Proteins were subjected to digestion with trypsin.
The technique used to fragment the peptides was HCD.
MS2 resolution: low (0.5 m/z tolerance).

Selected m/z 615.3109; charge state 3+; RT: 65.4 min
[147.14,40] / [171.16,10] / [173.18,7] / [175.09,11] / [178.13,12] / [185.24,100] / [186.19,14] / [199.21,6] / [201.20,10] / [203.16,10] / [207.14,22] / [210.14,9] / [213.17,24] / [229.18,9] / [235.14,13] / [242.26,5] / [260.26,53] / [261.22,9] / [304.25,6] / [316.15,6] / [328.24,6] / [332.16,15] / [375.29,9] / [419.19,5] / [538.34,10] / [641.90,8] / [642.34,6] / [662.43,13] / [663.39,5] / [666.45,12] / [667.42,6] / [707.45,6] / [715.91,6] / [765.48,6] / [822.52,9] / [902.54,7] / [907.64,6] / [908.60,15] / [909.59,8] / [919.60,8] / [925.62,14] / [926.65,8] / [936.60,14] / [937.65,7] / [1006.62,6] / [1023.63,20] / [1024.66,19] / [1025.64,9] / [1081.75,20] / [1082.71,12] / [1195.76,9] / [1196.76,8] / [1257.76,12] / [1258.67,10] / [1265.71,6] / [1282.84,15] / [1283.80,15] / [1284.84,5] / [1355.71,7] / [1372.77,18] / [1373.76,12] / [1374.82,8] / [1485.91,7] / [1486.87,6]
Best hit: VLNSFSDGVQH(cam)LDDLK [low]; else VLNSFSDGVQHLD(cam)DLK [very low]
The peaks do not settle the modification site.
Interpreted peaks (top candidate): 147.14 = y1+; 260.26 = y2+; 375.29 = y3+; 925.62 = y7+; 1081.75 = y9+; 642.34 = y11++; 715.91 = y12++; 213.17 = b2+; 919.60 = b9+; 242.26 = y2-H2O+; 907.64 = y7-H2O+; 908.60 = y7-NH3+; 1006.62 = y8-H2O+; 1265.71 = y11-H2O+; 902.54 = b9-NH3+; 185.24 = a2+; 909.59 = y7-NH3+ isotope; 926.65 = y7+ isotope; 1082.71 = y9+ isotope